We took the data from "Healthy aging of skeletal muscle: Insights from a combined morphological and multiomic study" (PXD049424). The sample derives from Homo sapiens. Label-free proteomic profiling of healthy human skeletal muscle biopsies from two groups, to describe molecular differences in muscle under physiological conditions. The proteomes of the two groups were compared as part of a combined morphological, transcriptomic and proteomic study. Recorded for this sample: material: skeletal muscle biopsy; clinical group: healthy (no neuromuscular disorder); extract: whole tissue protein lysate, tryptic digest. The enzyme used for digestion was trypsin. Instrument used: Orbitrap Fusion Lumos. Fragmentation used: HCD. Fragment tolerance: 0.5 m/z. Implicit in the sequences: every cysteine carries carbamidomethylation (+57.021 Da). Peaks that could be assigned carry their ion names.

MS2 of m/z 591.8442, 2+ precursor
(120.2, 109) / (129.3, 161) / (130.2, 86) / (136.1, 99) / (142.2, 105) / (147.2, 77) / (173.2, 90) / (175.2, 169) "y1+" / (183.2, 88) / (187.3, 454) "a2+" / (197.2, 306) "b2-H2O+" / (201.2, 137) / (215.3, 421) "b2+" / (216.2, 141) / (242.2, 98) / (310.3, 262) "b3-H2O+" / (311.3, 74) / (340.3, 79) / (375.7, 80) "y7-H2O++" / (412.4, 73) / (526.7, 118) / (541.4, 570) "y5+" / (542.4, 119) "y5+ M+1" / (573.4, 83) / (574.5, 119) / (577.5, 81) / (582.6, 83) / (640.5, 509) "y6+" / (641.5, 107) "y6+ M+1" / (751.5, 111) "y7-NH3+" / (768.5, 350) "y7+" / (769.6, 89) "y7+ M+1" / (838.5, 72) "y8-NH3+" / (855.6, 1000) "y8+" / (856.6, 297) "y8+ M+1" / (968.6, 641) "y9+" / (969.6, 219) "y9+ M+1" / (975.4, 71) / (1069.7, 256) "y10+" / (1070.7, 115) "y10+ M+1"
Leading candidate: ITLSQVGD(-h2o)VLR (confidence 0.85)
Backbone bonds with an ion: 7 of 10 | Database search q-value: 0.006 | Order taken from the database: G7-L10